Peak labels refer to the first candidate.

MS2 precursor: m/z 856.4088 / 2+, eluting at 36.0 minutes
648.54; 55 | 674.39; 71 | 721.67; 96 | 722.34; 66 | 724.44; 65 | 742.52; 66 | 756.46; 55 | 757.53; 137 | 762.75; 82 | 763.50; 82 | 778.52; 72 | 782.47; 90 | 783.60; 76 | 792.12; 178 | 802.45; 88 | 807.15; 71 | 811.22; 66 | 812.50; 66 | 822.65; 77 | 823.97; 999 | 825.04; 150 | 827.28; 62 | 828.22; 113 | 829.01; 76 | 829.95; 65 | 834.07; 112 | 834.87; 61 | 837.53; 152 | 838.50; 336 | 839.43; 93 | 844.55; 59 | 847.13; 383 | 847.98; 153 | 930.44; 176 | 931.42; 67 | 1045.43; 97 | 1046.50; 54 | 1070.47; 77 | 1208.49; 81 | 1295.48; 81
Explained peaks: [(674.39, "y5"), (802.45, "y6"), (930.44, "y8"), (1045.43, "y9"), (1208.49, "y10"), (1295.48, "y11"), (778.52, "y13^2"), (782.47, "b7"), (839.43, "b8"), (847.13, "p-18^2"), (931.42, "y8 isotope"), (1046.50, "y9 isotope")]
Likeliest peptide: VGIFSYDGAQDQFHK (prob. 0.99)
Modified residues: none | Chemical formula: C78H110N20O24 | Monoisotopic mass: 1710.8002 Da | Error: +1.7 ppm | Backbone bonds with an ion: 8 of 14 | Precursor neutral mass: 1710.803 Da | Peptide ends: one end was not made by the enzyme

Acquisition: Conditions of this sample: run type: standard; material: synthetic tryptic peptide pool. The measurements used Orbitrap Fusion ETD as the mass spectrometer and CID for fragmentation. Expect fragment mass errors of up to 0.5 m/z. Source: synthetic peptides.